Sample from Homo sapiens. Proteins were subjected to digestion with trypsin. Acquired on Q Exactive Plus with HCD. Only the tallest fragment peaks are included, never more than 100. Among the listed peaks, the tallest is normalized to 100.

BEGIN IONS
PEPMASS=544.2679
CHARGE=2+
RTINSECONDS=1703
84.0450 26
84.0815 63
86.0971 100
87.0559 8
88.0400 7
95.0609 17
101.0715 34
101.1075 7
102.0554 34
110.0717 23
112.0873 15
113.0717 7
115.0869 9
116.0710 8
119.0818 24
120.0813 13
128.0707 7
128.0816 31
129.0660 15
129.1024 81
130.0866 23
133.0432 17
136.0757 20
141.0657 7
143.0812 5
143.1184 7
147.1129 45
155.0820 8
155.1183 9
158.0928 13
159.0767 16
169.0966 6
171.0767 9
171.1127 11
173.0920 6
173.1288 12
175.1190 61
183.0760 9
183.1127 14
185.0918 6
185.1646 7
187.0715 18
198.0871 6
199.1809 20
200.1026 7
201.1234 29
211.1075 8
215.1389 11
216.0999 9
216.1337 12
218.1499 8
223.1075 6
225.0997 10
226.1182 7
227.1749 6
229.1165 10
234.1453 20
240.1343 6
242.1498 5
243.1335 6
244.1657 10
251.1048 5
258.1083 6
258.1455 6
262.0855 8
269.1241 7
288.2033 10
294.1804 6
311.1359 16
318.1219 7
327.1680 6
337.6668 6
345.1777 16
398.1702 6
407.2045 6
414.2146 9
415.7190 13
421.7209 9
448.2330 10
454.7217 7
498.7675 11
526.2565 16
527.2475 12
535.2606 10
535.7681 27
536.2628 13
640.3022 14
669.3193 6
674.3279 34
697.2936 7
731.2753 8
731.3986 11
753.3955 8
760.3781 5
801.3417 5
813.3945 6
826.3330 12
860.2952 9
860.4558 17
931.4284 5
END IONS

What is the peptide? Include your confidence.
AGERPELC[+57.0215]R (confidence 99%)

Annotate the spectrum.
86.0971 imm L/I, 175.1190 y1, 674.3279 y5, 101.0715 a2, 102.0554 imm E, 84.0450 imm E-18, 133.0432 imm C(cam), 129.0660 b2, 112.0873 imm R-17, 640.3022 b6, 158.0928 y1-17, 415.7190 y6(2+), 535.2606 prec-18(2+), 448.2330 y3, 753.3955 b7, 318.1219 y2-17, 407.2045 y6-17(2+), 258.1083 b3, 337.6668 y5(2+)

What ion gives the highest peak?
What appears at m/z 86.0971 is imm L/I, namely the immonium ion of leucine or isoleucine.